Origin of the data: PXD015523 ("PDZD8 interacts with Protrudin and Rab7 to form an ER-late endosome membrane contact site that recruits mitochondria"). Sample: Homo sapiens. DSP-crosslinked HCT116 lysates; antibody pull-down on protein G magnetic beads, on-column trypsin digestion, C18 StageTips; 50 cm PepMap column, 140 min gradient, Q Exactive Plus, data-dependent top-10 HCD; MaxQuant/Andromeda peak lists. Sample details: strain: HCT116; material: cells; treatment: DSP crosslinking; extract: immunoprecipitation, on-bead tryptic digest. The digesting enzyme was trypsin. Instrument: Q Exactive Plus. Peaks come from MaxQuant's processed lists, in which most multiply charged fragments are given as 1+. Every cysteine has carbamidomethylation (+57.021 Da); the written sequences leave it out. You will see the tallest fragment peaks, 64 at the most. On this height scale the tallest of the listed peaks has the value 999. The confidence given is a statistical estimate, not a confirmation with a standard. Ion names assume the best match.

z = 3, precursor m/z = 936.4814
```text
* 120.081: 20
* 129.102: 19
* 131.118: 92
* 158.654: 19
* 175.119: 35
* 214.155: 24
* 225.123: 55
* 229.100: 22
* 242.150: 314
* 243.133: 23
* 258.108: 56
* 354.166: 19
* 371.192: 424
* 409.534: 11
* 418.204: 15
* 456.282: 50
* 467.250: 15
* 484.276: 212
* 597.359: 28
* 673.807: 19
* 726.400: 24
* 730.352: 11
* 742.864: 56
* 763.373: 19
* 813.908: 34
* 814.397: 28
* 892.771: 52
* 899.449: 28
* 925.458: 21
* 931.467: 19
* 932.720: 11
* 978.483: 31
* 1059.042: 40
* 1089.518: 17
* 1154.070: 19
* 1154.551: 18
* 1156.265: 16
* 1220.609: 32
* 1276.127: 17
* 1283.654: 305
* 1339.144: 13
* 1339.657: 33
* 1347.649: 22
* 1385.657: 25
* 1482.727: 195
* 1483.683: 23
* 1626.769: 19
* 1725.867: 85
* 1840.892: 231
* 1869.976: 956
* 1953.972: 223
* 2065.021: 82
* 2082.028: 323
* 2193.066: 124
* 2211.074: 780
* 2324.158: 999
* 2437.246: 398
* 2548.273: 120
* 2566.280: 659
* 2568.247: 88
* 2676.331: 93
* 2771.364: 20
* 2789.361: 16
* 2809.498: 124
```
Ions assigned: 175.119 -> y1; 418.204 -> y3; 763.373 -> y12++; 813.908 -> y13++; 1725.867 -> y14; 1840.892 -> y15; 1953.972 -> y16; 2082.028 -> y17; 2211.074 -> y18; 2324.158 -> y19; 2437.246 -> y20; 2566.280 -> y21; 1283.654 -> y21++; 242.150 -> b2; 371.192 -> b3; 484.276 -> b4; 597.359 -> b5; 726.400 -> b6; 2065.021 -> y17-NH3; 2193.066 -> y18-H2O; 1154.070 -> y19-NH3++; 2548.273 -> y21-H2O; 2676.331 -> y22-H2O; 225.123 -> b2-NH3; 354.166 -> b3-NH3; 467.250 -> b4-NH3; 214.155 -> a2; 456.282 -> a4; 243.133 -> internal-EI; 258.108 -> internal-QE
Top hit: IQEIIEQLDVTTSEYEKEKLNER (firm)
Chemical formula: C121H199N31O45 | Calculated monoisotopic mass: 2806.4236 Da | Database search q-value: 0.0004 | Protein match: 60 kDa heat shock protein, mitochondrial (HSPD1, P10809) | Position in protein: 371-393 | Measured neutral mass: 2806.422 Da